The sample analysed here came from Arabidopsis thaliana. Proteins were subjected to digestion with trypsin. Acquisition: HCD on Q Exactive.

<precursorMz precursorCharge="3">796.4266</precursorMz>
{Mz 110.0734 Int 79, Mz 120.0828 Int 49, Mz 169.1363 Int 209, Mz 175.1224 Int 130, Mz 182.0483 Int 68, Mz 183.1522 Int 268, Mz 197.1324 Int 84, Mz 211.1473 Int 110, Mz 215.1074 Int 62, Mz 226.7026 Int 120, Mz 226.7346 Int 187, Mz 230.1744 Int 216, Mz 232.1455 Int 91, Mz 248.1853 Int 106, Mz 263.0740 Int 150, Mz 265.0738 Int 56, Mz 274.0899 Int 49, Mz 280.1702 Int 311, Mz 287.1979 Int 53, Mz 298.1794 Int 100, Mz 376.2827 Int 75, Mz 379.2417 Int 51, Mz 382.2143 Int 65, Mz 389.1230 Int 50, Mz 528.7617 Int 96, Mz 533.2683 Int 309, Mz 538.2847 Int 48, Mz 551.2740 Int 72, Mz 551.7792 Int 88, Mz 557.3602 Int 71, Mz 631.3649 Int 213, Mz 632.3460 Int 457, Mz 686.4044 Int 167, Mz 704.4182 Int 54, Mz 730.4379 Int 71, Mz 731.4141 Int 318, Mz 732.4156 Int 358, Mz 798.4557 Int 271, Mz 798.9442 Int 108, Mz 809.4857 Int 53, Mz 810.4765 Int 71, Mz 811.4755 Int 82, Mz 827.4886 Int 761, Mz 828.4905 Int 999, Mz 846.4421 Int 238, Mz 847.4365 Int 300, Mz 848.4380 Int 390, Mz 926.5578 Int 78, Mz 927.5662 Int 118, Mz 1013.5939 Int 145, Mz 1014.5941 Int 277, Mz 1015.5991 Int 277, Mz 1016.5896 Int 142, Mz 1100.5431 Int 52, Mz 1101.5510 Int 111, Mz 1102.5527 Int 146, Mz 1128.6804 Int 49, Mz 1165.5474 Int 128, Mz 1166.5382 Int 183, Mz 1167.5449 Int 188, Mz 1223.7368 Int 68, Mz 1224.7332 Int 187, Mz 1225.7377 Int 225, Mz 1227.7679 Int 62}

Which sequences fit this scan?
(+229.16)-GMDVVDM(+15.99)GNPLSVPVGGATLGR (99%)

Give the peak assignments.
m/z 175.1224: y_1
m/z 230.1744: intact tag
m/z 232.1455: y_2
m/z 280.1702: PLS-H2O internal
m/z 287.1979: b_1
m/z 298.1794: PLS internal
m/z 382.2143: GNPL internal
m/z 533.2683: b_3
m/z 631.3649: y_7
m/z 632.3460: b_4
m/z 730.4379: y_8
m/z 731.4141: b_5
m/z 809.4857: y_9-H2O
m/z 827.4886: y_9
m/z 846.4421: b_6
m/z 926.5578: y_10
m/z 1013.5939: y_11
m/z 1100.5431: b_9-CH4SO
m/z 1223.7368: y_13

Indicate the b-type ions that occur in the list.
b1, b3, b4, b5 and b6.